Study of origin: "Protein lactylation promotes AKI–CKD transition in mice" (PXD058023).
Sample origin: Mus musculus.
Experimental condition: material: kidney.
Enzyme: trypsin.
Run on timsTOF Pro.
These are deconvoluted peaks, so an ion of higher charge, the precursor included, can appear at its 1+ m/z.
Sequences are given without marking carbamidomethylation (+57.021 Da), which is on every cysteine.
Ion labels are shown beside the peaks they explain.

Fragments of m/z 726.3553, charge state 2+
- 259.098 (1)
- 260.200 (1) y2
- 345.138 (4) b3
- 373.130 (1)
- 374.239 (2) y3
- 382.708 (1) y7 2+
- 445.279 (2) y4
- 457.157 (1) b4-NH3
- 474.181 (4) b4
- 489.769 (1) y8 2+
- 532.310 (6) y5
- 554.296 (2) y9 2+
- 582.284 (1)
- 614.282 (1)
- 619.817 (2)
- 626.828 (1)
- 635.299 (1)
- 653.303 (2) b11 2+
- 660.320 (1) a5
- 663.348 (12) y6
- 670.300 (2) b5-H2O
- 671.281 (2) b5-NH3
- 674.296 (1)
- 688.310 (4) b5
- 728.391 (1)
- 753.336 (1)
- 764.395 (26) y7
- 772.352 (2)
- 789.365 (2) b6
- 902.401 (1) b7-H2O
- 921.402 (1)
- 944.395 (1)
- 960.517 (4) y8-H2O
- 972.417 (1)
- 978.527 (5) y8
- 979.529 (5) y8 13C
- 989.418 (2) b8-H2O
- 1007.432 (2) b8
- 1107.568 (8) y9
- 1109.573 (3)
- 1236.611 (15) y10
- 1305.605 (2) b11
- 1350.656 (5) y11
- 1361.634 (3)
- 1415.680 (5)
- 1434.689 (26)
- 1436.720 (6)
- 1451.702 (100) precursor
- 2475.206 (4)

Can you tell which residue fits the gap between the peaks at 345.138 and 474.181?
Taking the difference yields 129.043, in agreement with glutamate (E), residue mass 129.043.

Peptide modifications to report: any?
Yep: hydroxyisobutyrylation on K5.

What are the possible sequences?
TNEEK[hydroxyisobutyryl]TMSANLK (confidence 90%)

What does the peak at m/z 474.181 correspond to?
The signal at m/z 474.181 is annotated b4: the first 4 residues (TNEE), charge 1+.